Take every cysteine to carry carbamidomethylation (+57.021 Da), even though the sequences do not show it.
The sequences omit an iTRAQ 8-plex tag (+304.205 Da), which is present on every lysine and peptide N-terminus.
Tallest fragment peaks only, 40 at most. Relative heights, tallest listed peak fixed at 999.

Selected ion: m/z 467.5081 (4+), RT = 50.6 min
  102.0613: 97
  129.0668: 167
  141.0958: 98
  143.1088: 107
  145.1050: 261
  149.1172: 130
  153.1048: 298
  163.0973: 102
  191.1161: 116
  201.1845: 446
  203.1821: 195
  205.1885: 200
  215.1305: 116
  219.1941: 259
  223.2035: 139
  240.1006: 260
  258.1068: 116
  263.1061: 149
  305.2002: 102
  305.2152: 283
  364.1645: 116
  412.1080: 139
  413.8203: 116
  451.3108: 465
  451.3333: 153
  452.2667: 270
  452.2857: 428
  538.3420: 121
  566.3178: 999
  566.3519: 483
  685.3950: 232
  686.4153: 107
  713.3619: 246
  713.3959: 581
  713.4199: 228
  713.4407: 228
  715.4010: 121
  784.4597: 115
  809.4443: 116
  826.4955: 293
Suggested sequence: FNFLEQAFDK [99%]
Intensity explained: 42%
Cleavages seen: 7 of 9
Protein: BTB domain-containing protein (KCTD12, A0ABI7WJX0)
Organism: Felis catus
Neutral mass: 1866.003 Da
Ion assignments:
* 566.3519 = y2+
* 713.4199 = y3+
* 784.4597 = y4+
* 452.2857 = b1+
* 566.3178 = b2+
* 713.3959 = b3+
* 826.4955 = b4+
* 809.4443 = b4-NH3+
* 538.3420 = a2+
* 685.3950 = a3+
* 305.2152 = cleaved tag

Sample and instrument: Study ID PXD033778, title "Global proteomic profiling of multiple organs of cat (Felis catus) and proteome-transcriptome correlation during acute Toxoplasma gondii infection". The sample is from Felis catus. Experimental condition: time: 7 days post-infection. Proteolysis was carried out with trypsin. Acquisition was done on TripleTOF 5600.